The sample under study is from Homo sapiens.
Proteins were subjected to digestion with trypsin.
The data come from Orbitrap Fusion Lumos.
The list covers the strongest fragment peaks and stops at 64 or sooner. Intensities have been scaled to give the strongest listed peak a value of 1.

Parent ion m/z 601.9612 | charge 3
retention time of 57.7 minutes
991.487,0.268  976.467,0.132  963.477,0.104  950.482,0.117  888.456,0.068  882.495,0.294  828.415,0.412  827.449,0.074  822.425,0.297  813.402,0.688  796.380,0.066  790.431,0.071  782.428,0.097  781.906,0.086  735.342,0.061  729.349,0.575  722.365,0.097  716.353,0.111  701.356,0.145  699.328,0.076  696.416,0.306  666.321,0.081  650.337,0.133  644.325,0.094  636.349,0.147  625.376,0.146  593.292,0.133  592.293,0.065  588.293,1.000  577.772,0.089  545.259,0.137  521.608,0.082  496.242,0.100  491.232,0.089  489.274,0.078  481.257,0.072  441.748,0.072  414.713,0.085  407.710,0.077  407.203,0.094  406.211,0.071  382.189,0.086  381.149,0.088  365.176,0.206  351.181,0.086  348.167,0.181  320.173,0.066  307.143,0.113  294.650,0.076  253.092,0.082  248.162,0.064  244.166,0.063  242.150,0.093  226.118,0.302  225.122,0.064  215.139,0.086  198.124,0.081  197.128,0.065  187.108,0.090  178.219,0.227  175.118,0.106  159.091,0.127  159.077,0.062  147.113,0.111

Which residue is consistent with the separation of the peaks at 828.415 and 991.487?
A gap of 163.072 fits tyrosine (Y), residue mass 163.063.

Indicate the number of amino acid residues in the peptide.
Residue count: 15.

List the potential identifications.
{"[Gln->pyro-Glu]-QVHPFHVYPQPGMQR": "99%"}

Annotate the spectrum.
175.118 (y1), 198.124 (PQ-CO internal), 226.118 (PQ internal), 294.650 (y5++), 320.173 (a3), 348.167 (b3), 365.176 (b6++), 382.189 (HPF internal), 407.203 (y7++), 414.713 (b7++), 481.257 (VHPF internal), 491.232 (y4), 496.242 (b8++), 588.293 (y5), 592.293 (b5), 699.328 (y6-NH3), 701.356 (a6), 716.353 (y6), 729.349 (b6), 796.380 (y7-NH3), 813.402 (y7), 828.415 (b7), 976.467 (y8), 991.487 (b8)

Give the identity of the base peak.
m/z 588.293 is y5: the last 5 residues (PGMQR), charge 1+.

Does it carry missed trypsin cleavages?
Count: 0.